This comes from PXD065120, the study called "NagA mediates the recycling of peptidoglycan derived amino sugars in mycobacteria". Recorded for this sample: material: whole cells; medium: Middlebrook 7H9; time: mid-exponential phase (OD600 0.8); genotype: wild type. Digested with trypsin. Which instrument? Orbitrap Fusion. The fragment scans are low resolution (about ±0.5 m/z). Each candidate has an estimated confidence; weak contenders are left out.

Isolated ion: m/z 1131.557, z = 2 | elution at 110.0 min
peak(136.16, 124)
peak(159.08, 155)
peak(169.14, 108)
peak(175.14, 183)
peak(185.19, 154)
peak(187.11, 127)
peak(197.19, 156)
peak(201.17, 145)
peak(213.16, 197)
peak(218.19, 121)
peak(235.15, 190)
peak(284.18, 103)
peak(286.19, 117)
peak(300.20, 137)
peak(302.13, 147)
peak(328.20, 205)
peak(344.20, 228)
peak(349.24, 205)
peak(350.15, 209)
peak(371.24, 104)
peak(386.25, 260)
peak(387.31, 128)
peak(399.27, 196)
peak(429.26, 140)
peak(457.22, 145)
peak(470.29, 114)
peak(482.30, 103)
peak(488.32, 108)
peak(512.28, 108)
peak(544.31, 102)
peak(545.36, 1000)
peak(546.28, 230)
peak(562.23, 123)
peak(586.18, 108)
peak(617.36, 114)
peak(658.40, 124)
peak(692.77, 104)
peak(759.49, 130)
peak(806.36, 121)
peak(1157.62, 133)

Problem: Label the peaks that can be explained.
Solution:
mz,ion
218.19,y(2)
349.24,y(3)
545.36,y(5)
658.40,y(6)
759.49,y(7)
1157.62,y(11)
235.15,b(2)
350.15,b(3)
562.23,b(5)
806.36,b(7)
201.17,y(2)-NH3
429.26,b(4)-H2O
544.31,b(5)-H2O
546.28,y(5) 13C

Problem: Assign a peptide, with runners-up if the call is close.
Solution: M[+15.9949]SDPDMIEGIIDAVTIPVMAK - 98%

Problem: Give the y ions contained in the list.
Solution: y2, y3, y5, y6, y7 and y11.

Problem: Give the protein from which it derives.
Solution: Pyridoxal 5'-phosphate synthase subunit PdxS (pdxS, A0QWG8), residues 70 to 90.